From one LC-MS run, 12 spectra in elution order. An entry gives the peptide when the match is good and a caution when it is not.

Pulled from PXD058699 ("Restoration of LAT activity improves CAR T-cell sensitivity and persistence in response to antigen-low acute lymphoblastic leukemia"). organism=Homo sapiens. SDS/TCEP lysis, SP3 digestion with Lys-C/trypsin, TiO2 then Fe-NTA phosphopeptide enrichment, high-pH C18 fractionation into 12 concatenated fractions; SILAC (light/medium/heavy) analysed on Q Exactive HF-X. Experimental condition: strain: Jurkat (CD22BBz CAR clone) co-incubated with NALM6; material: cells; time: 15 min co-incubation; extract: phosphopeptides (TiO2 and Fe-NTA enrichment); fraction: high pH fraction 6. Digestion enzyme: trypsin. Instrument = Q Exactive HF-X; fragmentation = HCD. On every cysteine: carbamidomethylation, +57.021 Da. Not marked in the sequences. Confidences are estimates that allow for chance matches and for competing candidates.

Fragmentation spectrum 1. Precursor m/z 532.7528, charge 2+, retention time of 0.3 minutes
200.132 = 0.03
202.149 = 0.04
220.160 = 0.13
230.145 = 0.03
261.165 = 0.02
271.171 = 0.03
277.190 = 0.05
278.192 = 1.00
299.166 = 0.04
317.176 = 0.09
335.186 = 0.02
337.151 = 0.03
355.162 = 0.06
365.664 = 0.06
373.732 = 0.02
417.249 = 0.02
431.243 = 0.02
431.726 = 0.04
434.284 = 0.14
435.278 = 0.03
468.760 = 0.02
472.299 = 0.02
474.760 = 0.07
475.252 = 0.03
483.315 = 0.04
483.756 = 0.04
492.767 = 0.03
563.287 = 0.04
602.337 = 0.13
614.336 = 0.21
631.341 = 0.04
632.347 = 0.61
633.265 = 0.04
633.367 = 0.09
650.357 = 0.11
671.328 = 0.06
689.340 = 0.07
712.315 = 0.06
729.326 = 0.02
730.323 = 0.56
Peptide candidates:
1. DSK(+4.03)PSST(+79.97)PR(+6.02) [likely, 70%]
2. DSK(+4.03)PSS(+79.97)TPR(+6.02) [long shot, 15%]
3. DSK(+4.03)PS(+79.97)STPR(+6.02) [long shot, 5%]
The doubt is over which residue is modified.
Annotation (best match): {"internal-SK(+4.03)-H2O": 202.149, "internal-SK(+4.03)": 220.160, "y2-NH3": 261.165, "y2": 278.192, "b3-H2O": 317.176, "b3": 335.186, "y6^2+": 365.664, "y7^2+": 431.726, "y6-H3PO4": 632.347, "y5": 633.265, "b7-H3PO4": 689.340, "y6-H2O": 712.315, "y6": 730.323}

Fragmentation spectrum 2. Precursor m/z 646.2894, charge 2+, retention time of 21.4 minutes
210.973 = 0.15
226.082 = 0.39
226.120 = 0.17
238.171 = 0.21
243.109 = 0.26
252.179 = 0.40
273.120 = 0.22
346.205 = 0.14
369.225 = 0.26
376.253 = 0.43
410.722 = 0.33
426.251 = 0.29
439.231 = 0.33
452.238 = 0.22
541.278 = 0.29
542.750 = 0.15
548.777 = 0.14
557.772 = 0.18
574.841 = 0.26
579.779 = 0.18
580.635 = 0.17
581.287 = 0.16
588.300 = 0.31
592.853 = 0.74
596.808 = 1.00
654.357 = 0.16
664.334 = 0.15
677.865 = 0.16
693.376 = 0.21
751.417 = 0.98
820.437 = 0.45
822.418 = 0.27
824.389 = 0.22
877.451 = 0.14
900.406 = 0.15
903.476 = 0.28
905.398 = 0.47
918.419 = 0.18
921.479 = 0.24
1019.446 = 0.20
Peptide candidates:
1. GNTTS(+79.97)PLDSTSK(+4.03) [near certain, 99%]
Annotation: {"y2": 238.171, "b3": 273.120, "y8-H3PO4^2+": 410.722, "y4": 426.251, "y5": 541.278, "y6": 654.357, "y7": 751.417, "y8-H3PO4": 820.437, "y8-H2O": 900.406, "y8": 918.419, "y9-H3PO4": 921.479}

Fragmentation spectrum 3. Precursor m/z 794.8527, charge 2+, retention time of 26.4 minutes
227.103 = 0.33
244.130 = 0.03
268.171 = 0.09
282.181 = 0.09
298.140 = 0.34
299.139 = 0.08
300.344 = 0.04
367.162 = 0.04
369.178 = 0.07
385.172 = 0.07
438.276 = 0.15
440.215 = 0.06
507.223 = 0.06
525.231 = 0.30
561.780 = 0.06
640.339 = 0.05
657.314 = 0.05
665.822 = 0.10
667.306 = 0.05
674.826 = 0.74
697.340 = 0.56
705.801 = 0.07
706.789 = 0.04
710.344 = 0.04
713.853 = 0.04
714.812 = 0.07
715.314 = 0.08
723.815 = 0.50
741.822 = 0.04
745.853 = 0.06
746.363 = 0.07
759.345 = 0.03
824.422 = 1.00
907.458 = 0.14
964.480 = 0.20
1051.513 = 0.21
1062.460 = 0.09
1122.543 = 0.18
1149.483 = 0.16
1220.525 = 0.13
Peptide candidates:
1. AAPEASGT(+79.97)PSSDAVSR(+6.02) [near certain, 99%]
Annotation: {"internal-PE": 227.103, "y2": 268.171, "internal-APE": 298.140, "b4": 369.178, "internal-PEAS": 385.172, "y4": 438.276, "b5": 440.215, "y12-H3PO4^2+": 561.780, "y6": 640.339, "b8-H3PO4": 667.306, "y14-H3PO4^2+": 674.826, "y7-NH3": 710.344, "y14-H2O^2+": 714.812, "y14-H2O^2+ isotope": 715.314, "y14^2+": 723.815, "prec-H3PO4^2+": 745.853, "y15^2+": 759.345, "y8": 824.422, "y9-H3PO4": 907.458, "y10-H3PO4": 964.480, "y11-H3PO4": 1051.513, "y10": 1062.460, "y12-H3PO4": 1122.543, "y11": 1149.483, "y12": 1220.525}

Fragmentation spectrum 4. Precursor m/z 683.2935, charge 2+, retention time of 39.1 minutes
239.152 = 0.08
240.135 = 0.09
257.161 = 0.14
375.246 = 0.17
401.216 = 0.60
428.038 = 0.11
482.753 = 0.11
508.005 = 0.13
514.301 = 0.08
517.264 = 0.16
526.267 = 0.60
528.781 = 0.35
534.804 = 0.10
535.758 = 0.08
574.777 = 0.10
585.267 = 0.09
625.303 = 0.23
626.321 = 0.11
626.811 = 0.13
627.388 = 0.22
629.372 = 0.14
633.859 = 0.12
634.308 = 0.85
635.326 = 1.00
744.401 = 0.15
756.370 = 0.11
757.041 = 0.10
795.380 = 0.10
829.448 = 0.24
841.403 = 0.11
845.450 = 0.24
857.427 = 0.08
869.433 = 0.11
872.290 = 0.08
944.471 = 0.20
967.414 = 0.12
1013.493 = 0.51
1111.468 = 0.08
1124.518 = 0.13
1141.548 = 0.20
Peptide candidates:
1. SES(+79.97)HTDLTFSR(+6.02) [likely, 75%]
2. SESHT(+79.97)DLTFSR(+6.02) [long shot, 5%]
3. S(+79.97)ESHTDLTFSR(+6.02) [long shot, 5%]
The doubt is over which residue is modified.
Annotation (best match): {"y8-H2O^2+": 482.753, "y9-H3PO4^2+": 526.267, "y5": 629.372, "prec-H3PO4^2+": 634.308, "y6": 744.401, "y7": 845.450}

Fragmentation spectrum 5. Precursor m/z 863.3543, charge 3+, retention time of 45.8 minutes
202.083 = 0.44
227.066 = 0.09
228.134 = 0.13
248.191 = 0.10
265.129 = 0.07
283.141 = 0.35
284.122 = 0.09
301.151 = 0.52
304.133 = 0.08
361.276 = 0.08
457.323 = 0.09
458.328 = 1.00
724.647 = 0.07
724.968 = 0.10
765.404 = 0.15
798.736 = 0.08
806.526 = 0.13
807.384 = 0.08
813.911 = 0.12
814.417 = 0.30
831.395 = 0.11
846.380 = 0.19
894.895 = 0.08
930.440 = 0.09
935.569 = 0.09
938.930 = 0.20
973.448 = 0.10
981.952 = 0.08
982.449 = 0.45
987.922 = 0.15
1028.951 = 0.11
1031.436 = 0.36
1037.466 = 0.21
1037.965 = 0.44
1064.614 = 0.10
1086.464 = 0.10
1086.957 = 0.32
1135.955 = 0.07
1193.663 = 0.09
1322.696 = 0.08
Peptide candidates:
1. NSVQSGES(+79.97)DS(+79.97)DEEEESK(+4.03)EPPIK(+4.03) [near certain, 98%]
Annotation: {"b2": 202.083, "internal-VQ": 228.134, "b3-H2O": 283.141, "b3-NH3": 284.122, "b3": 301.151, "y3": 361.276, "y4": 458.328, "y7": 806.526, "y15-H3PO4^2+": 894.895, "y8": 935.569, "y17-H3PO4^2+": 987.922, "y18-H3PO4^2+": 1031.436, "y9": 1064.614, "y19-NH3^2+": 1135.955, "y10": 1193.663, "y11": 1322.696}

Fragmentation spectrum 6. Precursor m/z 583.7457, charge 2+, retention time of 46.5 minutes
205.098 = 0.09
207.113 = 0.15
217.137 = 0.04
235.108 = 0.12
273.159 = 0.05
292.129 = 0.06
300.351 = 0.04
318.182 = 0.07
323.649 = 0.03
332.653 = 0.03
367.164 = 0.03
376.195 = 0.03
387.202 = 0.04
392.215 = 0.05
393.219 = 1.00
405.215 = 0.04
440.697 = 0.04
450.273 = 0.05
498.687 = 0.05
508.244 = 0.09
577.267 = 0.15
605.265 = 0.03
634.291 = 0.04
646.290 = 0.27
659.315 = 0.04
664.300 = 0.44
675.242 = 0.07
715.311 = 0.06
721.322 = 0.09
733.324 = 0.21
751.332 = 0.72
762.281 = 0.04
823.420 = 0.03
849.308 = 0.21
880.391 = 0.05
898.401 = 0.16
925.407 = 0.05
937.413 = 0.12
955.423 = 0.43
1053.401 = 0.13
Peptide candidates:
1. LGFSSS(+79.97)DPDR(+6.02) [near certain, 98%]
Annotation: {"internal-GF": 205.098, "internal-FS-CO": 207.113, "internal-FS": 235.108, "internal-GFS": 292.129, "b3": 318.182, "y6-H3PO4^2+": 332.653, "y3-NH3": 376.195, "b4-H2O": 387.202, "y3": 393.219, "b4": 405.215, "y8^2+": 498.687, "y4": 508.244, "y5-H3PO4": 577.267, "y6-H3PO4": 664.300, "y5": 675.242, "y7-H3PO4": 751.332, "y6": 762.281, "y7": 849.308, "y8-H3PO4": 898.401, "y9-H3PO4": 955.423, "y9": 1053.401}

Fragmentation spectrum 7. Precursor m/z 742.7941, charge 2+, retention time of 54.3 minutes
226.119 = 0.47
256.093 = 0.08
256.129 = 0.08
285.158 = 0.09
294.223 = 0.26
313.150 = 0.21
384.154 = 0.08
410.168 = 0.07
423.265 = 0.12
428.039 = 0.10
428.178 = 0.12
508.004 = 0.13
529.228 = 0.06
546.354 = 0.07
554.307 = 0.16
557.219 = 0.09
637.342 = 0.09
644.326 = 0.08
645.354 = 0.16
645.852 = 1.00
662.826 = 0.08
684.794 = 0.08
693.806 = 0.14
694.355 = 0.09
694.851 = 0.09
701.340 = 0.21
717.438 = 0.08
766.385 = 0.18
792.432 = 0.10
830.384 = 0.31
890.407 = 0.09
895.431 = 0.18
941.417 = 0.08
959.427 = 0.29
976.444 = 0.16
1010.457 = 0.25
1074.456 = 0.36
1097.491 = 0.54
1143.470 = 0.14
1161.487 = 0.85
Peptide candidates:
1. GS(+79.97)VSDEEM(+15.99)MELR(+6.02) [very likely, 95%]
Annotation: {"b3-H3PO4": 226.119, "y2": 294.223, "b4-H3PO4": 313.150, "y3": 423.265, "b5-H3PO4": 428.178, "y4": 554.307, "b6-H3PO4": 557.219, "y5-CH4SO": 637.342, "prec-H3PO4^2+": 693.806, "y5": 701.340, "y6-CH4SO": 766.385, "y6": 830.384, "y7-CH4SO": 895.431, "y7-H2O": 941.417, "y7": 959.427, "y8-CH4SO": 1010.457, "y8": 1074.456, "y9-CH4SO": 1097.491, "y9-H2O": 1143.470, "y9": 1161.487}

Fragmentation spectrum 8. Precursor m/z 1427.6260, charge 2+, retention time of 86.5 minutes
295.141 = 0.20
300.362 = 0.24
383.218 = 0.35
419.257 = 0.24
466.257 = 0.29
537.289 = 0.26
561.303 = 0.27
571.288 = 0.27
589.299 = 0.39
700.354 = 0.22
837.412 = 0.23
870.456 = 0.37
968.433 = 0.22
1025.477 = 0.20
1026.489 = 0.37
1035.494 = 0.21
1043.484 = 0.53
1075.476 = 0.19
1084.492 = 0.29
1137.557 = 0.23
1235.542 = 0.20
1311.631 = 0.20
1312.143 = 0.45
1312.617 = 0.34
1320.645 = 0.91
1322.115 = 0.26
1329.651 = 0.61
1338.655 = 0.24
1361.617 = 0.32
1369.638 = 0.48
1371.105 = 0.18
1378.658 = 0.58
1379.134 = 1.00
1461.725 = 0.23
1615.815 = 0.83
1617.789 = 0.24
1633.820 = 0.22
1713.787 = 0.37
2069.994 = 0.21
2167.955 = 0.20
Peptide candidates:
1. LPNTYPNSSS(+79.97)PGPGGLGGSVHYAT(+79.97)MAR(+6.02) [likely, 80%]
2. LPNTYPNS(+79.97)SSPGPGGLGGSVHYAT(+79.97)MAR(+6.02) [long shot, 5%]
The doubt is over which residue is modified.
Annotation (best match): {"y3": 383.218, "y4-H3PO4": 466.257, "y5-H3PO4": 537.289, "a5": 561.303, "b5-H2O": 571.288, "b5": 589.299, "y6-H3PO4": 700.354, "y7-H3PO4": 837.412, "b10-H3PO4": 1043.484, "y22-H3PO4^2+": 1084.492, "y11-H3PO4": 1137.557, "y11": 1235.542, "y26-H3PO4^2+": 1322.115, "y26^2+": 1371.105, "prec-H3PO4^2+": 1378.658, "y15-H3PO4": 1461.725, "y17-H3PO4": 1615.815, "y17": 1713.787, "y22-H3PO4": 2167.955}

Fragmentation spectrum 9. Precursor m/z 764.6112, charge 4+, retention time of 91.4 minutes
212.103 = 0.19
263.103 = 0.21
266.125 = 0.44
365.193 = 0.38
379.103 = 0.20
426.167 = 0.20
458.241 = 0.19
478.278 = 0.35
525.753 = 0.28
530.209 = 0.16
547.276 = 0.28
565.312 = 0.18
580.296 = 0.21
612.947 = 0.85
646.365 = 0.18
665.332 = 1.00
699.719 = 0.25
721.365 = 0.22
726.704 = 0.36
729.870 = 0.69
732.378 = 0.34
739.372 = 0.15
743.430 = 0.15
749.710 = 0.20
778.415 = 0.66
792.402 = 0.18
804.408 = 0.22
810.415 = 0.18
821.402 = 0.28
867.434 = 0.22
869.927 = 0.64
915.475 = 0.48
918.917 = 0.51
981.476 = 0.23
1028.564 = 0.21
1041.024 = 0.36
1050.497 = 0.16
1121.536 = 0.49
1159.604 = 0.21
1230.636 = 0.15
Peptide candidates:
1. DFYLATS(+79.97)PPDSFLDDHHLTR(+6.02)PHPER(+6.02) [toss-up, 45%]
2. DFYLAT(+79.97)SPPDSFLDDHHLTR(+6.02)PHPER(+6.02) [long shot, 10%]
The doubt is over which residue is modified.
Annotation (best match): {"b2": 263.103, "b3": 426.167, "y10^2+": 646.365, "y18^3+": 726.704, "y17^2+": 1041.024}

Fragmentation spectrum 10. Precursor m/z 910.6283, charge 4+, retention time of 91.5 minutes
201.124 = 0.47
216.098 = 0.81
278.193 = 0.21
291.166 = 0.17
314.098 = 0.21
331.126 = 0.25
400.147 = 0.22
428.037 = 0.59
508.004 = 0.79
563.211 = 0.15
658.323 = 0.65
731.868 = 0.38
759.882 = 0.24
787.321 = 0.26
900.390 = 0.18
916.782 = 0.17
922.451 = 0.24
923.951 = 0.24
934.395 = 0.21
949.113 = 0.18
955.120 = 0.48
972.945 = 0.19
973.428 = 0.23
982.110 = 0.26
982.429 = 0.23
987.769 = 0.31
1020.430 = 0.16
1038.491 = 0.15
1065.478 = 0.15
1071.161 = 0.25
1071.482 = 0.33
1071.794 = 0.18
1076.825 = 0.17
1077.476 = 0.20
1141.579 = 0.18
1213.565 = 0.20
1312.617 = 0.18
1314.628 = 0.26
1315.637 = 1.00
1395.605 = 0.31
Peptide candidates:
1. SQDSYPVS(+79.97)PRPFSS(+79.97)PSMS(+79.97)PSHGMNIHNLASGK [long shot, 20%]
2. SQDS(+79.97)YPVSPRPFSS(+79.97)PSMS(+79.97)PSHGMNIHNLASGK [long shot, 5%]
3. SQDSYPVS(+79.97)PRPFSS(+79.97)PS(+79.97)MSPSHGMNIHNLASGK [long shot, 5%]
4. SQDS(+79.97)YPVS(+79.97)PRPFSSPSMS(+79.97)PSHGMNIHNLASGK [long shot, 5%]
The doubt is over which residue is modified.
Annotation (best match): {"b2": 216.098, "y3": 291.166, "b3-NH3": 314.098, "b3": 331.126, "b4-H2O": 400.147, "b5-H2O": 563.211, "y14^2+": 731.868, "y27^3+": 1020.430, "y11": 1141.579}

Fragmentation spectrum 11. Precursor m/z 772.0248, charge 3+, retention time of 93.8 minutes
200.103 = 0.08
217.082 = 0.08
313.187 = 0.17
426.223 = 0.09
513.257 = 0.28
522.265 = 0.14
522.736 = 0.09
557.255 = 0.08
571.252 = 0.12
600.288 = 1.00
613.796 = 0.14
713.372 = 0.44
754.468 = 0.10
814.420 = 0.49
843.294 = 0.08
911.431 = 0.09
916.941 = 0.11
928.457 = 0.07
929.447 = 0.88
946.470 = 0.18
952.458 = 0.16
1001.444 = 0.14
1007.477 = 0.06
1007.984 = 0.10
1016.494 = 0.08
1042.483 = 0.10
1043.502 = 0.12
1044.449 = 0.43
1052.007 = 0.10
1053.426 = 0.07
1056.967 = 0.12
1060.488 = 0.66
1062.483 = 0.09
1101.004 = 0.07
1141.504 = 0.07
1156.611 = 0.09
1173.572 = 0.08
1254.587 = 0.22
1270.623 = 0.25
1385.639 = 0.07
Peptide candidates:
1. IAQATDR(+6.02)S(+79.97)DPLMDTLSSMNR(+6.02) [toss-up, 60%]
2. IAQAT(+79.97)DR(+6.02)SDPLMDTLSSMNR(+6.02) [toss-up, 40%]
The doubt is over which residue is modified.
Annotation (best match): {"internal-AQ": 200.103, "internal-TD": 217.082, "b3": 313.187, "y3": 426.223, "y4": 513.257, "b10-H3PO4^2+": 522.265, "b10^2+": 571.252, "y6": 713.372, "y7": 814.420, "y8-H2O": 911.431, "y16-H3PO4^2+": 916.941, "y8": 929.447, "b9-H3PO4": 946.470, "y17-H3PO4^2+": 952.458, "y17^2+": 1001.444, "y18-H3PO4^2+": 1016.494, "y9-H2O": 1042.483, "b9": 1044.449, "y19-H3PO4^2+": 1052.007, "y18-NH3^2+": 1056.967, "y9": 1060.488, "y19^2+": 1101.004, "b10": 1141.504, "b11-H3PO4": 1156.611, "y10": 1173.572, "b11": 1254.587, "y11": 1270.623, "b12": 1385.639}

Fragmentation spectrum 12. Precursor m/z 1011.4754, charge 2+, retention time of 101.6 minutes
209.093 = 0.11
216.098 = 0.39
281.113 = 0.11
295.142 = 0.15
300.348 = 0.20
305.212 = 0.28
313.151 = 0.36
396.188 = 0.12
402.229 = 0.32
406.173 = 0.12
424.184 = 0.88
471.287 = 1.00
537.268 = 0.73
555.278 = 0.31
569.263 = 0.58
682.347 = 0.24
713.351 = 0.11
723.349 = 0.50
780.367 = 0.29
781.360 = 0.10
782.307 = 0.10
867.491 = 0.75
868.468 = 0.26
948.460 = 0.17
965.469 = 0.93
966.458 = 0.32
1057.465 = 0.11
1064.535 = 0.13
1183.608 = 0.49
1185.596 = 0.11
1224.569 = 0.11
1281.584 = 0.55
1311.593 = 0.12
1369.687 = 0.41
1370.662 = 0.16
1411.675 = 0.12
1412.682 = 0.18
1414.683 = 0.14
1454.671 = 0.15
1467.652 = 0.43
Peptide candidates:
1. EPSQLWGCVPGELPS(+79.97)PGK(+4.03) [very likely, 90%]
Annotation: {"b2-H2O": 209.093, "internal-SQ": 216.098, "internal-PSQ-H2O": 295.142, "y3": 305.212, "internal-PSQ": 313.151, "b4-H2O": 424.184, "y5-H3PO4": 471.287, "b5-H2O": 537.268, "b5": 555.278, "y5": 569.263, "y6": 682.347, "b6-H2O": 723.349, "b7-H2O": 780.367, "b7-NH3": 781.360, "y9-H3PO4": 867.491, "y9": 965.469, "b9": 1057.465, "y10": 1064.535, "y12-H3PO4": 1183.608, "y11": 1224.569, "y12": 1281.584, "y13-H3PO4": 1369.687, "y13": 1467.652}